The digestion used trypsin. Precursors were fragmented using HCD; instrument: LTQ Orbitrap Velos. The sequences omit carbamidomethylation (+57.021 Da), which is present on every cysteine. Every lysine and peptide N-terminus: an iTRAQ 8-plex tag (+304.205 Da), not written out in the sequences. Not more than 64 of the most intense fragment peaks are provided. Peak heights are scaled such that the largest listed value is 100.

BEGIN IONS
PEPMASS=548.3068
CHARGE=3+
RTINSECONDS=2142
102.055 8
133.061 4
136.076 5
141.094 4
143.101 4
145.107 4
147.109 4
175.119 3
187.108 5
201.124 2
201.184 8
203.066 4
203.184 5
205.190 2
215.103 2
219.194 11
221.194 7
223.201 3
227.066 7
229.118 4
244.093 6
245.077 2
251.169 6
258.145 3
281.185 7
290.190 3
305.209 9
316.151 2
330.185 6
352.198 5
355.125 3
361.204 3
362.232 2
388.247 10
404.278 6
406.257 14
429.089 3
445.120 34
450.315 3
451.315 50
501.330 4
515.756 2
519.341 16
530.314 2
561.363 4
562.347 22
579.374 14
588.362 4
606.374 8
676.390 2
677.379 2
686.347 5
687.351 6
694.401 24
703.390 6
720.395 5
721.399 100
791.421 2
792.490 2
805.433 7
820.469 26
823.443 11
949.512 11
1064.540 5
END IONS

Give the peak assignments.
y1: 451.315
y2: 579.374
y2²⁺: 290.190
y3: 694.401
y4: 823.443
b1: 406.257
b2: 519.341
b3: 606.374
b4: 721.399
b5: 820.469
b6: 949.512
b7: 1064.540
y2-H2O: 561.363
y2-NH3: 562.347
y3-H2O: 676.390
y3-NH3: 677.379
y4-H2O: 805.433
b2-H2O: 501.330
b3-H2O: 588.362
b4-H2O: 703.390
internal DV-CO: 187.108
internal LS: 201.124
internal SD: 203.066
internal DV: 215.103
internal ED-H2O: 227.066
internal VE: 229.118
internal DQ: 244.093
internal ED: 245.077
internal LSD: 316.151
immonium E: 102.055
whole tag: 305.209

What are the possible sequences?
#1 TLSDVEDQK	99%

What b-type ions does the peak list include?
b1, b2, b3, b4, b5, b6 and b7.

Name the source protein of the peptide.
E3 ubiquitin-protein ligase UBR4 (Ubr4, Q2TL32, Rattus norvegicus), residues 166 to 174; it is shared, with other genes numbering 1.

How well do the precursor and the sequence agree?
By calculation the m/z is 548.3084, which means an error of -3.0 ppm.

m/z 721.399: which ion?
m/z 721.399: b4, the first 4 residues (TLSD), charge 1+.